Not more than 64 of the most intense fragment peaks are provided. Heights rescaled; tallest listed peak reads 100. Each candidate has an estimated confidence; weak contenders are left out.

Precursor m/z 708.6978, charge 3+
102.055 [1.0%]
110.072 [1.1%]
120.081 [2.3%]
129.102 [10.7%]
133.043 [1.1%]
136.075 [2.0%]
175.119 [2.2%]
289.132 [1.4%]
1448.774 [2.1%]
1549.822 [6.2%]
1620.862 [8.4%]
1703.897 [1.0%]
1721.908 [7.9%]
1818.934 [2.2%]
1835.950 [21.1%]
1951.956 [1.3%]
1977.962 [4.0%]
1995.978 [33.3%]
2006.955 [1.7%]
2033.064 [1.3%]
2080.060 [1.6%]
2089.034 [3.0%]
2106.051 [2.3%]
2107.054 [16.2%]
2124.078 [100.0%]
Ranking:
- KC[Carbamidomethyl]NTATC[Carbamidomethyl]ATQRLANFLVR | strong, 90%
Elemental formula: C88H150N30O27S2 | Monoisotopic mass: 2123.0728 Da | Error: -0.6 ppm | Organism: Mus musculus | Neutral mass: 2123.072 Da | Residues whose order the peaks leave open: C7-V17
Marked peaks:
102.055 [1.0%] [n/a]
110.072 [1.1%] [n/a]
120.081 [2.3%] [imm F]
129.102 [10.7%] [n/a]
133.043 [1.1%] [imm C(cam)]
136.075 [2.0%] [n/a]
175.119 [2.2%] [y1+]
289.132 [1.4%] [b2+]
1448.774 [2.1%] [y12+]
1549.822 [6.2%] [y13+]
1620.862 [8.4%] [y14+]
1703.897 [1.0%] [y15-H2O+]
1721.908 [7.9%] [y15+]
1818.934 [2.2%] [y16-NH3+]
1835.950 [21.1%] [y16+]
1951.956 [1.3%] [n/a]
1977.962 [4.0%] [y17-H2O+]
1995.978 [33.3%] [y17+]
2006.955 [1.7%] [n/a]
2033.064 [1.3%] [n/a]
2080.060 [1.6%] [n/a]
2089.034 [3.0%] [n/a]
2106.051 [2.3%] [n/a]
2107.054 [16.2%] [n/a]
2124.078 [100.0%] [precursor+]

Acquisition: Sample origin: Mus musculus. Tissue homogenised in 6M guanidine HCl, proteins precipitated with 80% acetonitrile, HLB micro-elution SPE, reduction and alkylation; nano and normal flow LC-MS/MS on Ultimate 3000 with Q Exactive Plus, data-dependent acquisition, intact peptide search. Conditions of this sample: extract: 80% acetonitrile supernatant, HLB solid phase extraction, reduced and alkylated peptides. No digest: the peptides were measured without adding a protease.